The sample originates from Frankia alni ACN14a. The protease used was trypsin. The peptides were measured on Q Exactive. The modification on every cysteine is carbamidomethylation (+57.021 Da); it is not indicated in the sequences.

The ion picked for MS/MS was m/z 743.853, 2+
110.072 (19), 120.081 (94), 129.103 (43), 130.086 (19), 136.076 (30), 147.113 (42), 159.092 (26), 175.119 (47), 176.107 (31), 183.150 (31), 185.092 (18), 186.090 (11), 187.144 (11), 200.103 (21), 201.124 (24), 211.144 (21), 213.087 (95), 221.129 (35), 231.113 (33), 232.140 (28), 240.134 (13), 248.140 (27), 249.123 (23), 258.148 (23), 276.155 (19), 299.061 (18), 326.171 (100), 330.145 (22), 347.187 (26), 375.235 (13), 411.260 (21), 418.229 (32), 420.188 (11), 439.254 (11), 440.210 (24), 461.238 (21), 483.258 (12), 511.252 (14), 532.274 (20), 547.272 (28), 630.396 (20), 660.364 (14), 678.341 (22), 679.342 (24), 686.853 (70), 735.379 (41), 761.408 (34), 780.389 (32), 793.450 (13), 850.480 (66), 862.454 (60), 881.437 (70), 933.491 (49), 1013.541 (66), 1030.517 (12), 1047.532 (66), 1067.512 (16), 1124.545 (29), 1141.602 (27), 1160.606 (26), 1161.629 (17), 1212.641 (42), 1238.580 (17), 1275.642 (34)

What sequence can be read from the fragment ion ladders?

For the precursor at m/z 743.853 in charge state 2+, the neutral mass is 1485.691 Da.

For the y series, read from the C-terminus and start from water plus a proton (19.018):
y1 147.113: +128.095 = K
y2 276.155: +129.042 = E
y4 461.238: +185.083 = possibly A + N, or G + Q
y5 532.274: +71.036 = A
y6 679.342: +147.068 = F
y7 780.389: +101.047 = T
y8 881.437: +101.048 = T
y9 1067.512: +186.075 = W
y10 1124.545: +57.033 = G
y11 1238.580: +114.035 = N
Interval from the last y ion to the full peptide (MH+): 248.12 = possibly F + T

Reading the b ions from the N-terminus, with a proton (1.007) as the start:
b2 249.123: +248.116 = possibly F + T
b4 420.188: +171.065 = possibly G + N

These singly charged ions give only part of the sequence: (248.116 Da)NGWTTFA(185.083 Da)EK.

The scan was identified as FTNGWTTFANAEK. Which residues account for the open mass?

The gap of 248.116 is FT, calculated 248.116.
The gap of 185.083 is NA, calculated 185.080.
Total: 1485.689 Da calculated, 1485.691 Da from the precursor.

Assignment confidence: 0.99
Assigned peaks:
120.081: Imm-F
881.437: y8
129.103: y1-H2O
147.113: y1
221.129: a2
231.113: b2-H2O
780.389: y7
1124.545: y10
159.092: Imm-W
679.342: y6
258.148: y2-H2O
249.123: b2
461.238: y4
532.274: y5
130.086: y1-NH3
276.155: y2
1238.580: y11
1067.512: y9
420.188: b4
Probably co-isolated: LPDLNATTIEAAEK, charge 2, m/z 743.39; its peaks: b2 211.144, b3 326.171, y4 418.229, b4 439.254, y5 547.272, y7 761.408, y8 862.454, y9 933.491, y10 1047.532, y12 1275.642